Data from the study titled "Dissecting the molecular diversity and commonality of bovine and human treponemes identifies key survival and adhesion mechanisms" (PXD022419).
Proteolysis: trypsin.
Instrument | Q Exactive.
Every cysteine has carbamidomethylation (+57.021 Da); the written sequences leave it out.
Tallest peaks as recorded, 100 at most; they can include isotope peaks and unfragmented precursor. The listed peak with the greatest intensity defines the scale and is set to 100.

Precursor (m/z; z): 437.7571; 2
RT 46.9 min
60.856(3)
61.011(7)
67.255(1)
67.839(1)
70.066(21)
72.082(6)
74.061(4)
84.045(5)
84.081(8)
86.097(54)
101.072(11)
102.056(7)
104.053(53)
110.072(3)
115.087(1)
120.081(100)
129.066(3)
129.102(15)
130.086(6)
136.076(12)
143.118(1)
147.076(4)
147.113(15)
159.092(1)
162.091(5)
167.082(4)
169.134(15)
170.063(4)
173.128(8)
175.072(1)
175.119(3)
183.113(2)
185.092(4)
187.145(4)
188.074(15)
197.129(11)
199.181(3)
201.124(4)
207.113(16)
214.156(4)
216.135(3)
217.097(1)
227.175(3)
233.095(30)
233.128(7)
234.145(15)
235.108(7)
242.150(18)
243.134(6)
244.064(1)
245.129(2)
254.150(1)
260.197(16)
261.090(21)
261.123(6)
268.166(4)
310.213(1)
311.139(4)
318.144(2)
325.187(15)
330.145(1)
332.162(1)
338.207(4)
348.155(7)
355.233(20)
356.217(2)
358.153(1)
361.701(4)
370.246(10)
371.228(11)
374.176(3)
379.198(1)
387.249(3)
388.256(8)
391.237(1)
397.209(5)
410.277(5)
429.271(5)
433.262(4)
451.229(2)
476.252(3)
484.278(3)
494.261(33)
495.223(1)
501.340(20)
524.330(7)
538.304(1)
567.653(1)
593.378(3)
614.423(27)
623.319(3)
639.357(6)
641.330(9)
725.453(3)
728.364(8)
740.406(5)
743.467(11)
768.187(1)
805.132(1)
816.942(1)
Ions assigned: 84.045 imm(E-H2O), 84.081 imm(K-NH3), 86.097 imm(L/I), 101.072 imm(Q), 102.056 imm(E), 104.053 imm(M), 129.102 y1-H2O, 130.086 y1-NH3, 147.113 y1, 233.095 a2, 260.197 y2, 261.090 b2, 338.207 int EIL-H2O, 355.233 int ILQ, 356.217 int EIL, 370.246 y3-H2O, 371.228 y3-NH3, 374.176 b3, 388.256 y3, 484.278 int EILQ, 501.340 y4, 614.423 y5, 725.453 y6-H2O, 743.467 y6
Putative IDs: {"MEILQIK": "very strong, 99%"}
Modified residues: none; Calculated monoisotopic mass: 873.4994 Da; Mass error: +0.3 ppm; Share of listed intensity explained: 42%; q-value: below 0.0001; Residues whose order the peaks leave open: none
Looks chimeric with: FSFPYSK [z=2] - 234.145 y2, 235.108 b2, 397.209 y3, 494.261 y4, 641.330 y5, 728.364 y6